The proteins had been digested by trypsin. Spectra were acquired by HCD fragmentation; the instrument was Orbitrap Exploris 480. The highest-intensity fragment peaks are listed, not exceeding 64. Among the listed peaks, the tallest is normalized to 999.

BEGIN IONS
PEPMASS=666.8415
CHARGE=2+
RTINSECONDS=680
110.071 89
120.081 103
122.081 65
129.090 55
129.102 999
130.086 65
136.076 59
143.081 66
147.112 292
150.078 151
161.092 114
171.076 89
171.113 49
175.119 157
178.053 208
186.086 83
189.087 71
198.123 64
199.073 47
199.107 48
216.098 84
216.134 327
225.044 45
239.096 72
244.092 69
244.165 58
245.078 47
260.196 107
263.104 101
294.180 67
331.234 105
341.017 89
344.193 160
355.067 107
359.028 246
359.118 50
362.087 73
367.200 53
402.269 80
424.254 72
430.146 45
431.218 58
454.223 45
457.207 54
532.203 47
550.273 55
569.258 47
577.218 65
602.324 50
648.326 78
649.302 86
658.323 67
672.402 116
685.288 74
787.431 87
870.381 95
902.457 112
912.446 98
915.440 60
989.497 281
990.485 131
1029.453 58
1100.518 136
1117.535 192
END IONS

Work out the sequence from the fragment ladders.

The precursor ion at m/z 666.8415 carries charge 2+, so its neutral mass is 1331.668 Da.

Reading from the C-terminal end, the y series starts at water plus a proton (19.018):
y1 147.112: +128.094 = K
y2 260.196: +113.084 = L/I
y3 331.234: +71.038 = A
y4 402.269: +71.035 = A
y 672.402: +270.133 = a gap that fits N + R (order open)
y 787.431: +115.029 = D
y 902.457: +115.026 = D
y 989.497: +87.040 = S
Between the last y ion and the whole peptide (MH+): 343.18 = residues not identified by this step

b ladder as read from the N-terminus, with a proton (1.007) as the base:
b2 216.134: +215.127 = a gap that fits K + S (order open)
b3 344.193: +128.059 = Q

Sequence with mass gaps: {215.127}QSDD{270.133}AALK. I and L are not distinguished.

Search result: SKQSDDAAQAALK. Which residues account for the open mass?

- SK: calculated 215.127, observed 215.127
- AAQ: calculated 270.133, observed 270.133
Total: 1331.668 Da calculated, 1331.668 Da from the precursor.

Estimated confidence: 0.99
Fragment ions: 147.112: y1, 260.196: y2, 331.234: y3, 402.269: y4, 672.402: y7, 787.431: y8, 902.457: y9, 989.497: y10, 1117.535: y11, 216.134: b2, 344.193: b3, 129.102: y1-H2O, 130.086: y1-NH3, 1100.518: y11-NH3, 550.273: y11-H2O^2, 198.123: b2-H2O, 199.107: b2-NH3, 457.207: b9-H2O^2, 658.323: precursor-NH3^2